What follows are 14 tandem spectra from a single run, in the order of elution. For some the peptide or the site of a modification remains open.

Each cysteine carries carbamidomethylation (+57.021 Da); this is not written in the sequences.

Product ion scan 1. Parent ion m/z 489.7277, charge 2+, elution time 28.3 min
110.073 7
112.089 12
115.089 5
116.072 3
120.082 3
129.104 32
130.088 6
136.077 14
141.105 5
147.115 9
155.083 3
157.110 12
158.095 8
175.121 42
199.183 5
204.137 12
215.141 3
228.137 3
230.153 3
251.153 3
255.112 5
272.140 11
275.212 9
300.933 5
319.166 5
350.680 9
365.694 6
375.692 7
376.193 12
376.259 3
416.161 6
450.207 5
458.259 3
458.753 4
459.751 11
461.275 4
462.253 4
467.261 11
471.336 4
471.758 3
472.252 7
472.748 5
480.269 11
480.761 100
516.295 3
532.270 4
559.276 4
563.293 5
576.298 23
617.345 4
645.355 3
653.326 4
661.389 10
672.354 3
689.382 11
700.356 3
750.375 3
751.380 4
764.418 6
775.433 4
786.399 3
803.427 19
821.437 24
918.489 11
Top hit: YDHLMN(deam)GK
Confidence in the match: 90%
Lower-ranked matches: none close
Peak annotations: imm. H 110.073, y1-18 129.104, y1-17 130.088, imm. Y 136.077, y1 147.115, y2 204.137, y3 319.166, y6^2 350.680, b3 416.161, y4 450.207, y5 563.293, y6 700.356

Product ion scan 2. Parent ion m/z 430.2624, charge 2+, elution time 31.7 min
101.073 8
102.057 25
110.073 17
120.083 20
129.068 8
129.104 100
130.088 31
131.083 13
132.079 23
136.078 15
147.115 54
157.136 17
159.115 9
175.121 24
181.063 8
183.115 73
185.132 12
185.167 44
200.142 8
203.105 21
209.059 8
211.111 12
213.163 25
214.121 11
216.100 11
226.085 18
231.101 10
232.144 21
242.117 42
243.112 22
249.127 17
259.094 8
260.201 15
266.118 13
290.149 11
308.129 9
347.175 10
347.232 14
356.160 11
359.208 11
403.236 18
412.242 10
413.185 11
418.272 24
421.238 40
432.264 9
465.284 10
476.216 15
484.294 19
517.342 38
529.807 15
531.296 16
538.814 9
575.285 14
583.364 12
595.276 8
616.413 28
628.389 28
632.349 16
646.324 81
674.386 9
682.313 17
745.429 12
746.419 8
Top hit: NQVVGTLK with an M+1 precursor
Confidence in the match: 99%
Lower-ranked matches: none close
Peak annotations: imm. Q 101.073, y1-18 129.104, y1-17 130.088, y1 147.115, b2-17 226.085, b2 243.112, y2 260.201, y4 418.272, y5 517.342, y6 616.413

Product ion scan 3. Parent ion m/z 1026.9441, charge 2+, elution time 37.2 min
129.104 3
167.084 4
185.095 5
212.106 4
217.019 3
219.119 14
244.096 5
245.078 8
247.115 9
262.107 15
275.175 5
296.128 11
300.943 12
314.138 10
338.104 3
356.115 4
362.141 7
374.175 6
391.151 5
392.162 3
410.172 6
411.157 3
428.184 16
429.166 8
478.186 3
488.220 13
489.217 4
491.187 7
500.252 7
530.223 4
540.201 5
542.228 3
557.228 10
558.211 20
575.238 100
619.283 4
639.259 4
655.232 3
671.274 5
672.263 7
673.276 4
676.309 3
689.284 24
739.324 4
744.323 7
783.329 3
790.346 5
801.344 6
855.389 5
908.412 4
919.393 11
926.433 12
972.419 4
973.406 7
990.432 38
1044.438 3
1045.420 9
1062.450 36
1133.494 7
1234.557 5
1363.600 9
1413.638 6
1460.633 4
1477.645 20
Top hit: M(ox)VDEKGNEAPFENPSENE with an M+1 precursor
Confidence in the match: 99%
Lower-ranked matches: none close
Peak annotations: PS-18 internal 167.084, PS internal 185.095, NP internal 212.106, a2 219.119, y2-18 244.096, y2-17 245.078, b2 247.115, y2 262.107, PSE-18 internal 296.128, PSE internal 314.138, b3 362.141, PFE internal 374.175, y3 391.151, ENPS internal 428.184, y4 478.186, PFEN internal 488.220, b4 491.187, y5-18 557.228, y5-17 558.211, y5 575.238, b5 619.283, y6-18 671.274, b6 676.309, y6 689.284, b13^2 739.324, b7 790.346, b8-64 855.389, b8 919.393, b9-64 926.433, b9-18 972.419, b9-17 973.406, b9 990.432, y9-18 1044.438, y9-17 1045.420, y9 1062.450, y10 1133.494, b11 1234.557, b12 1363.600, b13-64 1413.638, b13 1477.645

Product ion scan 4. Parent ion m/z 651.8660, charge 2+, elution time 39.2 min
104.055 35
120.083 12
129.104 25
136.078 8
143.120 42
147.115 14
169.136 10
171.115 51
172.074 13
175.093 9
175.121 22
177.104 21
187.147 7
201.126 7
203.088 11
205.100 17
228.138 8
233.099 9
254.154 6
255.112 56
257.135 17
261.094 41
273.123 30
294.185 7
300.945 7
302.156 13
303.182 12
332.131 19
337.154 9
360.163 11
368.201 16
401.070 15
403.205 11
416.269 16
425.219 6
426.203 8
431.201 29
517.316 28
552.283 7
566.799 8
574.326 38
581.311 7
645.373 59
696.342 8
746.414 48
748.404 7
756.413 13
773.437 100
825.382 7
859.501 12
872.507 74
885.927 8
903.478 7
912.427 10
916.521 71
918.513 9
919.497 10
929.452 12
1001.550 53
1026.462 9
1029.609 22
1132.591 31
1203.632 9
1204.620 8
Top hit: NGTIGITAPSSGVK with an M+1 precursor
Confidence in the match: 99%
Lower-ranked matches: none close
Peak annotations: y1-18 129.104, y1 147.115, b2 172.074, b3-18 255.112, b3 273.123, b4-18 368.201, b5-18 425.219, b5-17 426.203, y6 574.326, y8 746.414, y9 859.501, y10 916.521, y11 1029.609

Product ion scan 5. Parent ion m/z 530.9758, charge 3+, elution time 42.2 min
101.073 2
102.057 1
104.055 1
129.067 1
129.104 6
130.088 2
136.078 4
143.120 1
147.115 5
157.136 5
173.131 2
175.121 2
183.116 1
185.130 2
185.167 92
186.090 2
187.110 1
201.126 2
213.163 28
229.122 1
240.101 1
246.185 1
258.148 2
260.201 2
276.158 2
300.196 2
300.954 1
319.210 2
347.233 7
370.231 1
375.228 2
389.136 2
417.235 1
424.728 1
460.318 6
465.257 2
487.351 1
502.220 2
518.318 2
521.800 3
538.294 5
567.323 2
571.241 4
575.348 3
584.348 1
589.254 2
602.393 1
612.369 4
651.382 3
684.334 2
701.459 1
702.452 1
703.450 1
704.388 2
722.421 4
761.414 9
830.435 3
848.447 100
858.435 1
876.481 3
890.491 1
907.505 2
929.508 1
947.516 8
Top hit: QVKVEVGQAIYVEK with an M+1 precursor
Confidence in the match: 90%
Lower-ranked matches: none close
Peak annotations: a1 101.073, imm. E 102.057, y1-18 129.104, y1-17 130.088, imm. Y 136.078, y1 147.115, y2-18 258.148, y2 276.158, y3 375.228, y7-17^2 417.235, y4 538.294, b5-17 567.323, b5 584.348, y5 651.382, y6 722.421, y8 907.505

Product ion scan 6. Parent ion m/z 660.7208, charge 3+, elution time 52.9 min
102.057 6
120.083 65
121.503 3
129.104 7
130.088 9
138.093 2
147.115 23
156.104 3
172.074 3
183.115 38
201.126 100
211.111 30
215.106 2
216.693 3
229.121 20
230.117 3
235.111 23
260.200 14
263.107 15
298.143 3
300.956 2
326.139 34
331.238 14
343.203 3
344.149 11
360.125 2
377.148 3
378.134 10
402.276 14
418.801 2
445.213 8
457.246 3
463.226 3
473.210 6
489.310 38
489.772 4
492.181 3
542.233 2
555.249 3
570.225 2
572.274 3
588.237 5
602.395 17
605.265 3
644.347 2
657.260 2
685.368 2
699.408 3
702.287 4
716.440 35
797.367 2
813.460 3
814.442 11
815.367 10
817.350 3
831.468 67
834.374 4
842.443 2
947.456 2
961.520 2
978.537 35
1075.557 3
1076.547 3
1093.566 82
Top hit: not identified

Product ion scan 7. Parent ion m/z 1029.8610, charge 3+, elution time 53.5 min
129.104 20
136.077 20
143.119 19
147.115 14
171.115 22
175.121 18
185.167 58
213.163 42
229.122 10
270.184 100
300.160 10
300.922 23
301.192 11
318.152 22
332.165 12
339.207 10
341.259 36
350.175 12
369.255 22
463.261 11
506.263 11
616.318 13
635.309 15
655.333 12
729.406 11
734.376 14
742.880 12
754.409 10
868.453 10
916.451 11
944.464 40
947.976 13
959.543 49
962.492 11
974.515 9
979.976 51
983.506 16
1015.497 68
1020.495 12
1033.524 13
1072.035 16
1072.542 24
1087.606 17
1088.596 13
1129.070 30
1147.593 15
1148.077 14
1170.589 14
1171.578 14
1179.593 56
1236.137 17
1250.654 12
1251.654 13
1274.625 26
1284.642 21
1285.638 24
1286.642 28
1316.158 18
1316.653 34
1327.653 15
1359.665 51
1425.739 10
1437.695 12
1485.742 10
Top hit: VIGVSCITNLAAGM(ox)QASLNHAEVVETTER with an M+1 precursor
Confidence in the match: 99%
Lower-ranked matches: none close
Peak annotations: IG-28 internal 143.119, IG internal 171.115, y1 175.121, a2 185.167, b2 213.163, EV internal 229.122, b3 270.184, AEV internal 300.160, a4 341.259, b4 369.255, y4 506.263, b6 616.318, y5 635.309, b7 729.406, y6 734.376, y13^2 742.880, y17^2 944.464, y18-64^2 947.976, y8 962.492, y18^2 979.976, y19^2 1015.497, y9 1033.524, y20^2 1072.035, y20^2 M+1 1072.542, y21^2 1129.070, y22-64^2 1147.593, y10 1170.589, y22^2 1179.593, y23^2 1236.137, y11 1284.642, y11 M+1 1285.638, y11 M+2 1286.642, y24^2 1316.158, y24^2 M+1 1316.653, y25^2 1359.665, y27^2 1437.695, y28-17^2 1485.742

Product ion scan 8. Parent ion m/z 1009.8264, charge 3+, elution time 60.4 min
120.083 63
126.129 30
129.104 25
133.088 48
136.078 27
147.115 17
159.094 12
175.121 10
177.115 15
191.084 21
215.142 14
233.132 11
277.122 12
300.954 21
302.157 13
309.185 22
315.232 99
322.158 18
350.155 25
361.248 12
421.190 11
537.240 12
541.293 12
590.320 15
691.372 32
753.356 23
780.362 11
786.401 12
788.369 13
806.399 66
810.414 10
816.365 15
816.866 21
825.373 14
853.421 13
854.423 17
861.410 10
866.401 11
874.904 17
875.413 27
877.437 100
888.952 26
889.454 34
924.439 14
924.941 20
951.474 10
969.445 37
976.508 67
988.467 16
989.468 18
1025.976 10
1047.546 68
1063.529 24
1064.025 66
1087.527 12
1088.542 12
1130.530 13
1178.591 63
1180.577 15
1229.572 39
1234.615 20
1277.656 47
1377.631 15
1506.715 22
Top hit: KQTFDFSDPYFESGVVMAVADTNDTIK with an M+2 precursor
Confidence in the match: 90%
Lower-ranked matches: none close
Peak annotations: imm. F 120.083, y1-18 129.104, imm. Y 136.078, y1 147.115, TI internal 215.142, FE internal 277.122, VMA internal 302.157, y3 361.248, PYFE internal 537.240, y5 590.320, y6 691.372, y7 806.399, b14-18^2 816.365, b14-18^2 M+1 816.866, b14^2 825.373, b7 854.423, b15^2 874.904, y8 877.437, b16^2 924.439, b16^2 M+1 924.941, b8 969.445, y9 976.508, y10 1047.546, y11 1178.591, b10 1229.572, y12 1277.656

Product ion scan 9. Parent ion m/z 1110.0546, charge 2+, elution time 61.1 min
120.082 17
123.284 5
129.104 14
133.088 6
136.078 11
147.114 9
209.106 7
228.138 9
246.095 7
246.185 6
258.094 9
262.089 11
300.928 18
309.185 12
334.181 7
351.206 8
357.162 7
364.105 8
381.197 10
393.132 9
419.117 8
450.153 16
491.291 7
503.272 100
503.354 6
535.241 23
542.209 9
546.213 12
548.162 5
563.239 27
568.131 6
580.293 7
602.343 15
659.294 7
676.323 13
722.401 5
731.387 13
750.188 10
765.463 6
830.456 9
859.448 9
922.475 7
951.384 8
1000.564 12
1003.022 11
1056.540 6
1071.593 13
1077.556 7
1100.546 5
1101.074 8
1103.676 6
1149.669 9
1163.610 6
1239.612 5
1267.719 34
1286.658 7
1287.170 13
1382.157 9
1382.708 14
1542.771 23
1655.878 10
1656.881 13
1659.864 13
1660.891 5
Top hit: NMM(ox)GLICDPVAGLVEVPCVK with an M+1 precursor
Confidence in the match: 60%
Lower-ranked matches: NM(ox)MGLICDPVAGLVEVPCVK with an M+1 precursor 35%
Peak annotations under the best match: y1-18 129.104, y1 147.114, VAG internal 228.138, b2 246.095, y2 246.185, PC internal 258.094, VPC internal 357.162, b3 393.132, b4 450.153, y4 503.272, a5 535.241, b5-17 546.213, b5 563.239, y5 602.343, b6-17 659.294, b6 676.323, y6 731.387, y7 830.456, b8 951.384, y9 1000.564, y10 1071.593, prec-64^2 1077.556, prec-18^2 1100.546, y12 1267.719, y14 1542.771, y15 1655.878, y15 M+1 1656.881

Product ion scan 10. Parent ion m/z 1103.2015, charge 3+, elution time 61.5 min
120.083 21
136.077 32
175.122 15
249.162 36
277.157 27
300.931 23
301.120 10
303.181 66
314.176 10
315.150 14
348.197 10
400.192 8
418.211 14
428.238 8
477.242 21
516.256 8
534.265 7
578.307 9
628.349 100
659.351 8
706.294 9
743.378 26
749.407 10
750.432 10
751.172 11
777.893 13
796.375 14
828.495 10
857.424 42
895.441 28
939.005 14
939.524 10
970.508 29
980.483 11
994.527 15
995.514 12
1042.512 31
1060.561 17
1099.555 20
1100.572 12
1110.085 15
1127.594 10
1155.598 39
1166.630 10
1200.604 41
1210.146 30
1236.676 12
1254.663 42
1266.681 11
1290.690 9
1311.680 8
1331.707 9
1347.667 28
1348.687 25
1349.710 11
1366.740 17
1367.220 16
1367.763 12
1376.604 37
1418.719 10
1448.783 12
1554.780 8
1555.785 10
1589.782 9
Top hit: FTDRFEVFIVGNEYGNAFTELNDPIDQR with an M+1 precursor
Confidence in the match: 80%
Lower-ranked matches: FTDRFEVFIVGNEYGN(deam)AFTELNDPIDQR 10%
Peak annotations under the best match: imm. F 120.083, imm. Y 136.077, y1 175.122, GNE internal 301.120, y2 303.181, y3 418.211, y8-17^2 477.242, b9^2 578.307, y5 628.349, y6 743.378, b13^2 777.893, b6 796.375, y7 857.424, b7 895.441, y8 970.508, b17^2 980.483, b8 1042.512, y9 1099.555, b9 1155.598, y10 1200.604, b10 1254.663, b11 1311.680, y11 1347.667, y12 1418.719, b13 1554.780, b13 M+1 1555.785, y14 1589.782

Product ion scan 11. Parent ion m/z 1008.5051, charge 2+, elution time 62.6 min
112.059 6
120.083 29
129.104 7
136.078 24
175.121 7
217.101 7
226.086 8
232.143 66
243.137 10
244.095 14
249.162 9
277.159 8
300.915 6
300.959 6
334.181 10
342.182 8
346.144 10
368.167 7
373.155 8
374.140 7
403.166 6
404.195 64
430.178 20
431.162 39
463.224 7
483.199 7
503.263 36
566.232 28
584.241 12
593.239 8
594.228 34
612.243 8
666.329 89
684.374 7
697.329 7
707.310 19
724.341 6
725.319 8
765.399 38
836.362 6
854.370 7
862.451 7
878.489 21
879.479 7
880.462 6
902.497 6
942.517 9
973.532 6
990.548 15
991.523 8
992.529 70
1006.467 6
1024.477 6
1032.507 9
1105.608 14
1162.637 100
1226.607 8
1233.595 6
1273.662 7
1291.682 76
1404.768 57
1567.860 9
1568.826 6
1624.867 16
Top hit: unassigned

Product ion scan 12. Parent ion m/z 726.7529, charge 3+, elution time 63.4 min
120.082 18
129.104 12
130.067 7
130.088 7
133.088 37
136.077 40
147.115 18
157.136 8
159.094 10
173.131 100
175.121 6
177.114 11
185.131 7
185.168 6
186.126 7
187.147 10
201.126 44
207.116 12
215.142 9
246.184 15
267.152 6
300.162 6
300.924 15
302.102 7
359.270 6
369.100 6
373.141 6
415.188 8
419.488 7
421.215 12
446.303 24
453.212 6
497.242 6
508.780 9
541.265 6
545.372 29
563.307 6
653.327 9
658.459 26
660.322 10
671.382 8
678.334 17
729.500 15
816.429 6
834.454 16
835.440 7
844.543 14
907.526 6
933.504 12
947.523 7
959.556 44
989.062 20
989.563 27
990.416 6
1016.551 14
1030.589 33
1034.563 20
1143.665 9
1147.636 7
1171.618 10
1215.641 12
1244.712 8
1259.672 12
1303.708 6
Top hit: SIYGIGKDVTLADDAIVSLVK with an M+1 precursor
Confidence in the match: 99%
Lower-ranked matches: none close
Peak annotations: y1-18 129.104, y1-17 130.088, imm. Y 136.077, y1 147.115, LA-28 internal 157.136, a2 173.131, LA internal 185.131, GK internal 186.126, b2 201.126, y4-17^2 215.142, y2 246.184, ADD internal 302.102, y3 359.270, ADDA internal 373.141, LADD internal 415.188, b4 421.215, y4 446.303, b10-18^2 508.780, y5 545.372, y6 658.459, y7 729.500, b8-18 816.429, b8 834.454, y18^2 907.526, b9 933.504, y9 959.556, y19^2 989.062, y19^2 M+1 989.563, b10-18 1016.551, y10 1030.589, b10 1034.563, y11 1143.665, b11 1147.636, y12 1244.712

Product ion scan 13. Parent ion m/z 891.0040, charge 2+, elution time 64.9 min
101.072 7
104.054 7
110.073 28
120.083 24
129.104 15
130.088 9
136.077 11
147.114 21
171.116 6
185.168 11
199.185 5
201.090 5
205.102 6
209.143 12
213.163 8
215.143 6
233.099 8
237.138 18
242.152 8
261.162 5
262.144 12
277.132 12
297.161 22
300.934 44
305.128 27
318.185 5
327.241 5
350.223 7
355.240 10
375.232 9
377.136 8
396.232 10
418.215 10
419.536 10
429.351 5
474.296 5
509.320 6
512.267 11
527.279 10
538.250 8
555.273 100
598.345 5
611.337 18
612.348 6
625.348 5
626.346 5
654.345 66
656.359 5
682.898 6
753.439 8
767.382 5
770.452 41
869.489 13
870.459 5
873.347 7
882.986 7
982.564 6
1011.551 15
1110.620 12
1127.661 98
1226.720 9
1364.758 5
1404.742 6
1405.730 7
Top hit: (carb)-GGFIHVPFIPAQVLDK
Confidence in the match: 85%
Lower-ranked matches: none close
Peak annotations: imm. Q 101.072, imm. H 110.073, imm. F 120.083, y1-18 129.104, y1-17 130.088, y1 147.114, VL-28 internal 185.168, HV-28 internal 209.143, VL internal 213.163, HV internal 237.138, FI internal 261.162, y2 262.144, a3 277.132, PAQ internal 297.161, b3 305.128, GFI internal 318.185, IHV internal 350.223, y3 375.232, PAQV internal 396.232, b4 418.215, y4 474.296, a5 527.279, b5 555.273, a6 626.346, b6 654.345, y7 770.452, b9 1011.551, y10-17 1110.620, y10 1127.661, y11 1226.720

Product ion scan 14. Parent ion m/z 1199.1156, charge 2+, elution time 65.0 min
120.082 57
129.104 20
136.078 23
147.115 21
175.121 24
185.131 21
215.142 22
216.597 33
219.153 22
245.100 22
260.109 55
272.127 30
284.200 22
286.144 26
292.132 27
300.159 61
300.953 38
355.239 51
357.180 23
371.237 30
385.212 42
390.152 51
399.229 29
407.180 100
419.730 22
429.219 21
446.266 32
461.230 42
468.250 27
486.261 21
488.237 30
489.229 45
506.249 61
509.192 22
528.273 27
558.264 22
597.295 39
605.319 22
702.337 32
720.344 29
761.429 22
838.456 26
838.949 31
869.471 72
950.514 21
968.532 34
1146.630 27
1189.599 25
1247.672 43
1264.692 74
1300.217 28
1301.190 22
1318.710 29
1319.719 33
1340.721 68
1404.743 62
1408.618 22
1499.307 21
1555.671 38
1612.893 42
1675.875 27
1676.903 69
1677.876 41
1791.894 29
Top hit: QMFVVDPM(ox)LATGGSAIMAIDALK with an M+2 precursor
Confidence in the match: 90%
Lower-ranked matches: none close
Peak annotations: imm. F 120.082, y1-18 129.104, y1 147.115, b2 260.109, AID internal 300.159, b3-17 390.152, b3 407.180, PM(ox)LA internal 429.219, y4 446.266, b4-18 488.237, b4-17 489.229, b4 506.249, b5 605.319, b6-18 702.337, b6 720.344, y7 761.429, y17^2 838.456, y12 1146.630, prec-17^2 1189.599, y13 1247.672, y14 1318.710, y14 M+1 1319.719, y17 1675.875

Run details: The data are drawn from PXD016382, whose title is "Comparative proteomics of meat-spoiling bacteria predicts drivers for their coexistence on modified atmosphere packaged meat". The sample: material: bacterial cells; medium: meat simulation medium; time: exponential growth phase. Digest: trypsin. Fragmentation was carried out by HCD, with Q Exactive HF-X as the instrument.